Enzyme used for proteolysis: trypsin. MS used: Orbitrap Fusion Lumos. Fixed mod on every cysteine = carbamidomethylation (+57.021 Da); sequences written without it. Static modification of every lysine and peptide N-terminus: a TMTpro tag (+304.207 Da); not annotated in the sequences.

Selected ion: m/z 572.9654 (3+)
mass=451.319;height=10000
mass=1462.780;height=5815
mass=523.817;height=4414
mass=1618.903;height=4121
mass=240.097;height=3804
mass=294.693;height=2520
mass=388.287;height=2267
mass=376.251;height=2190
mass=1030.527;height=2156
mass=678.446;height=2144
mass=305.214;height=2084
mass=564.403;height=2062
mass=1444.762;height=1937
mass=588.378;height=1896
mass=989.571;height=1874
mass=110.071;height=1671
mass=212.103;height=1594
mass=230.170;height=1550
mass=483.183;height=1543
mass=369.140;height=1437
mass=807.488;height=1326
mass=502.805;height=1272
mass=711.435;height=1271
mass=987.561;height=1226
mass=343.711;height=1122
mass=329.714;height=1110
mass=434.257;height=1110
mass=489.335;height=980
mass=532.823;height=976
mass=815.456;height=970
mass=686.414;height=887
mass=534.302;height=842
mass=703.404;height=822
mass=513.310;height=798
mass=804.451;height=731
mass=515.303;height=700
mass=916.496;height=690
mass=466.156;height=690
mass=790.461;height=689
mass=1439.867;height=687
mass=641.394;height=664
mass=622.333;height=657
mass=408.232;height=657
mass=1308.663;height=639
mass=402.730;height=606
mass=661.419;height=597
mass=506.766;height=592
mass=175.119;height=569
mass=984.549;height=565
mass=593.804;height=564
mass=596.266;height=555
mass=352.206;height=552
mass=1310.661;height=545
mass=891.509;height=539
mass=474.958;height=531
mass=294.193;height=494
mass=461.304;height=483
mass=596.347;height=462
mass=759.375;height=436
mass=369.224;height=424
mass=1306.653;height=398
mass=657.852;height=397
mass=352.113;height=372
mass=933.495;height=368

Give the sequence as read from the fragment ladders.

Since the precursor at m/z 572.9654 has charge 3+, its neutral mass is 1715.874 Da.

y ladder from the C-terminus, baseline water + proton = 19.018:
y1 451.319: +432.301 = K(+304.21)
y2 588.378: +137.059 = H
y3 703.404: +115.026 = D
y4 804.451: +101.047 = T
y5 933.495: +129.044 = E
How far from the last y ion to MH+? 783.39 = a gap that this step does not resolve

b ladder, read from the N-terminal end, beginning with a proton (1.007):
b1 376.251: +375.244 = A with the terminal +304.21
b2 489.335: +113.084 = L/I

The complement of y 933.495 lies 295.06 from b 489.335: a gap that this step does not resolve

That gives AL{295.06}ETDHK; these steps do not settle the rest. Mass does not tell L from I, so L stands for either.

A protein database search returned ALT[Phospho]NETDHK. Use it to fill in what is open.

Gap 295.06 -> T[Phospho]N (295.057)
Peptide mass: 1715.874 Da (calculated).

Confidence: very high
Identified fragments:
ion	m/z
y1	451.319
y2++	294.693
b1	376.251
tag ion	305.214
y2	588.378
immonium H	110.071
int(ETDH)	483.183
b2	489.335
b5-H3PO4	815.456
b4-H3PO4	686.414
y3	703.404
y4	804.451
b6-H3PO4	916.496
y8-H3PO4++	622.333
y4++	402.730
y3++	352.206
y5	933.495